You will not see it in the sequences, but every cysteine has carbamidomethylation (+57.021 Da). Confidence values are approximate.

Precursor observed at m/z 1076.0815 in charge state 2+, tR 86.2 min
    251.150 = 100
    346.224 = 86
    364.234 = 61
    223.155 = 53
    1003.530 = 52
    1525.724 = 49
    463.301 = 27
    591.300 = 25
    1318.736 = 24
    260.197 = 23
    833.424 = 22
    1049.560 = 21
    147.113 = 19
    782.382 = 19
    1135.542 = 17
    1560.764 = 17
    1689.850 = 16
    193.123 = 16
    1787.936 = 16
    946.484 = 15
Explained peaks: 147.113: y1 +K; 260.197: y2 +I; 591.300: y5 +TDD; 833.424: y7 +LE; 1003.530: y9 +GI; 1560.764: y14; 1787.936: y16 +VK; 251.150: b2 +HL; 364.234: b3 +I; 463.301: b4 +V; 1049.560: b9; 1318.736: b12 +VGI; 946.484: b17^2+; 346.224: b3-H2O; 223.155: a2
Peptide: HLIVKDDDIVGILETDDIK - 0.99
Share of listed intensity explained: 83% | Backbone bonds with an ion: 10 of 18 | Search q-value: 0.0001 | From protein: 20 kDa chaperonin, chloroplastic (KK1_042364, A0A151R1R8) | Position in protein: 140-158 | Precursor neutral mass: 2150.148 Da | Stretches of unproven order: H1-L2, D6-I9, G11-I12, L13-E14, T15-D17

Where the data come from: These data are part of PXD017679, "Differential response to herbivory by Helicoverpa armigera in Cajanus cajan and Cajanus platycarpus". Sample from Cajanus cajan. Recorded for this sample: material: leaf. The proteins underwent trypsin digestion. Instrument = Q Exactive HF.